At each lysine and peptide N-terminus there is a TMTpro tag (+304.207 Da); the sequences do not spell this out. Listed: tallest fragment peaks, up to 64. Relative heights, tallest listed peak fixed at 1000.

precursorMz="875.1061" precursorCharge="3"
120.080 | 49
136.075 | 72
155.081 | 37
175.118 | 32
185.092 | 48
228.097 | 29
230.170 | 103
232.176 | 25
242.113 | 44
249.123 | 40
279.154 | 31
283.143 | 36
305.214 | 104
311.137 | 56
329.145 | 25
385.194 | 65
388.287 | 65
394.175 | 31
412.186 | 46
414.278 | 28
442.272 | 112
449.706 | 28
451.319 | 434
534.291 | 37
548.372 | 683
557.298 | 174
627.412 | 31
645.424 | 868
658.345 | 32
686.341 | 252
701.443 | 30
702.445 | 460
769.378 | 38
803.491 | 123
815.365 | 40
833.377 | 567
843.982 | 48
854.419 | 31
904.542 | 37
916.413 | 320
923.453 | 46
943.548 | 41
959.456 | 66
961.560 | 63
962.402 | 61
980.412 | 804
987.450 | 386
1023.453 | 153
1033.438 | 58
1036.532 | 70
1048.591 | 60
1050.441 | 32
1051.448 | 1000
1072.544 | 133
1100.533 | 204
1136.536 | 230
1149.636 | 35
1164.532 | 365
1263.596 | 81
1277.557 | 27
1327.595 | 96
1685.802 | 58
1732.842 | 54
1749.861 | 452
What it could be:
- HDEM[Oxidation]M[Oxidation]AIYFTSGTTGPPK | 99%
Elemental formula: C103[13C]14H181N23[15N]4O36S2
Calculated mass: 2622.2955 Da
Mass error: +0.4 ppm
Matched intensity: 84%
Cleavages seen: 17 of 17
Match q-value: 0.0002
Protein match: Acyl-coenzyme A synthetase ACSM3, mitochondrial (Acsm3, Q3UNX5)
Location: 220-237
Organism: Mus musculus
Precursor neutral mass: 2622.296 Da
Residues whose order the peaks leave open: none
Peaks accounted for: y1 = 451.32, y2 = 548.37, y3 = 645.42, y4 = 702.45, y5 = 803.49, y6 = 904.54, y7 = 961.56, y8 = 1048.59, y9 = 1149.64, b1 = 442.27, b2 = 557.30, b2++ = 279.15, b3 = 686.34, b4 = 833.38, b5 = 980.41, b6 = 1051.45, b7 = 1164.53, b8 = 1327.60, y3-H2O = 627.41, y7-H2O = 943.55, b4-CH4SO = 769.38, b4-H2O = 815.37, b5-CH4SO = 916.41, b5-H2O = 962.40, b6-CH4SO = 987.45, b6-H2O = 1033.44, b7-CH4SO = 1100.53, b8-CH4SO = 1263.60, a1 = 414.28, a3 = 658.35, a6 = 1023.45, a7 = 1136.54, int(GP) = 155.08, int(FT) = 249.12, int(YF-CO) = 283.14, int(YF) = 311.14, int(YFT-H2O) = 394.18, int(YFT) = 412.19, imm F = 120.08, imm Y = 136.08, whole tag = 305.21

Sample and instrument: Sample origin: Mus musculus. Conditions of this sample: strain: C57BL/6J; genotype: wild type; mixed in run: ages 6, 15, 24 and 30 months. Proteolytic enzyme: trypsin. The spectra were recorded on Orbitrap Fusion Lumos.